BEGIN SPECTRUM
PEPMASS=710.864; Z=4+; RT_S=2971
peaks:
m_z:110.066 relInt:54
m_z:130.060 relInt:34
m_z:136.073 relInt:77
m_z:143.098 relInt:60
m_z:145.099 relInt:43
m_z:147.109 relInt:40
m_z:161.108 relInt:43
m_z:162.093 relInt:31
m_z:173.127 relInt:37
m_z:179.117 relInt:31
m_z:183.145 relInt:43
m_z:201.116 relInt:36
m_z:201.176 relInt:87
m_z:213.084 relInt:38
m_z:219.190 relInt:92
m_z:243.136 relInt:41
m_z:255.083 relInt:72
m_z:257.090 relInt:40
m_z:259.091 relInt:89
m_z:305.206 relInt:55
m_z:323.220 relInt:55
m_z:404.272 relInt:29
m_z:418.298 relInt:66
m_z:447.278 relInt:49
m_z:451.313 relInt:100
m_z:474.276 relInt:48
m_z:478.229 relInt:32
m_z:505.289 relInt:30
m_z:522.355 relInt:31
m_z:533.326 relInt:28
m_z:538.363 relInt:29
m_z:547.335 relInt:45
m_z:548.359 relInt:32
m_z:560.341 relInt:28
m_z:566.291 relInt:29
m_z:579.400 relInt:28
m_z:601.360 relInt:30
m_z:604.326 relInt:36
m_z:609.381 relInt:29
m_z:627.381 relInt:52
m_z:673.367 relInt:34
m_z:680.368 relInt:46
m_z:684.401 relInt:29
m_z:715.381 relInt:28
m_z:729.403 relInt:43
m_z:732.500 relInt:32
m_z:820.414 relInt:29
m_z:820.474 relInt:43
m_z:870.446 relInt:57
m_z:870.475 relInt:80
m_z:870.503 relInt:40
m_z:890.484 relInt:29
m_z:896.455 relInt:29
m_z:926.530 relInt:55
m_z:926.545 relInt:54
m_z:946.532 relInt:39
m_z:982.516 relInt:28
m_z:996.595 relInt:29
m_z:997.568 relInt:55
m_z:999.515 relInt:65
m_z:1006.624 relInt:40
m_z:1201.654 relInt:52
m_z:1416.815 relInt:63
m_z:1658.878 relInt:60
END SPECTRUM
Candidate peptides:
* (+304.21)-LEHLEAFGIDGNGALEGPIEEVAR - 90%
Molecular formula: C118[13C]7H198N33[15N]O41
Calculated mass: 2839.4659 Da
Share of listed intensity explained: 19%
Protein match: 5'-nucleotidase domain-containing protein (Ahy_A01g000554, A0A445EKR7)
Species: Arachis hypogaea
Neutral mass: 2839.427 Da
Residues the ladder does not order: L4-E5, F7-G8, I9-D10, G11-L15, G17-E20, E21-R24
Peaks accounted for: 474.276 -> y4, 870.475 -> y8, 999.515 -> y9, 820.414 -> y16^2, 418.298 -> b1, 547.335 -> b2, 684.401 -> b3, 926.530 -> b5, 997.568 -> b6, 1201.654 -> b8, 715.381 -> b10^2

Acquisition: The sample was prepared from Arachis hypogaea. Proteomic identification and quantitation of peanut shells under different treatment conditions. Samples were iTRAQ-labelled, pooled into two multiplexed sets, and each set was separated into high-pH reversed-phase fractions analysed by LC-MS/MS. Cleaved with trypsin. The instrument in this experiment was TripleTOF 5600.